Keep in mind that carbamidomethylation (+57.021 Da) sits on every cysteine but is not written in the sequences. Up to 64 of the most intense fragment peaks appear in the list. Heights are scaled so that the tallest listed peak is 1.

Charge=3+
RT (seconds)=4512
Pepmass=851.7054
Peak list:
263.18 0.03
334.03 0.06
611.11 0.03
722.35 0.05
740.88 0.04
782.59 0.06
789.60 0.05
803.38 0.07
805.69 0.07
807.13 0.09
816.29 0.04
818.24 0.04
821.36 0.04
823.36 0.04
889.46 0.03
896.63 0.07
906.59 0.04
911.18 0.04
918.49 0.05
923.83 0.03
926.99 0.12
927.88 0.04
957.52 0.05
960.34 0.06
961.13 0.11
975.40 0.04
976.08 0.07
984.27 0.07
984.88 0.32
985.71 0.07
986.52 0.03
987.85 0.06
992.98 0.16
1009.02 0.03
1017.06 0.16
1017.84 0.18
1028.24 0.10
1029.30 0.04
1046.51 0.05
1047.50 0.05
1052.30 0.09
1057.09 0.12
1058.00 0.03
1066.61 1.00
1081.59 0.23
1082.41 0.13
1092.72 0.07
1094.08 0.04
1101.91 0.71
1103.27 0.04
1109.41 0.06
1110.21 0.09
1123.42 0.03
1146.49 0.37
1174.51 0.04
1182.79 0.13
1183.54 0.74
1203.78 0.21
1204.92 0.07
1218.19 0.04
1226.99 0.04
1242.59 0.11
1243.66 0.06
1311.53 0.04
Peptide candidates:
#1 TSYAYDTAAHDDPVQRQLEEDE (99%)
Mods: none; Elemental formula: C107H157N29O44; Precursor error: +0.2 ppm; Backbone bonds with an ion: 12 of 21; Organism: Schizosaccharomyces pombe; Measured neutral mass: 2552.094 Da; Order taken from the database: T1-S2, A4-Y5, T7-D12, P13-V14
Assignments:
1101.91: y(19)++
1146.49: b(20)++
984.88: y(17)++
1081.59: b(19)++ or b(10)+
1203.78: b(21)++
1017.06: b(18)++
1182.79: y(20)++
1057.09: y(18)-H2O++
926.99: y(16)++
1242.59: y(10)+
896.63: b(16)++
1243.66: y(10)+ 13C
960.34: b(17)++
918.49: y(7)+
1046.51: y(8)+
1311.53: b(12)+
263.18: y(2)+

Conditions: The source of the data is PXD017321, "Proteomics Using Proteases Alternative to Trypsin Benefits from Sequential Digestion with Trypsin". The sample was taken from Schizosaccharomyces pombe OY26. The sample: strain: oy26; material: whole cell lysate; extract: in-gel digest with GluC. The sample was digested using Glu-C. The measurements used LTQ Orbitrap Elite as the mass spectrometer and CID for fragmentation. Fragments were measured at unit resolution, so match them within 0.5 m/z.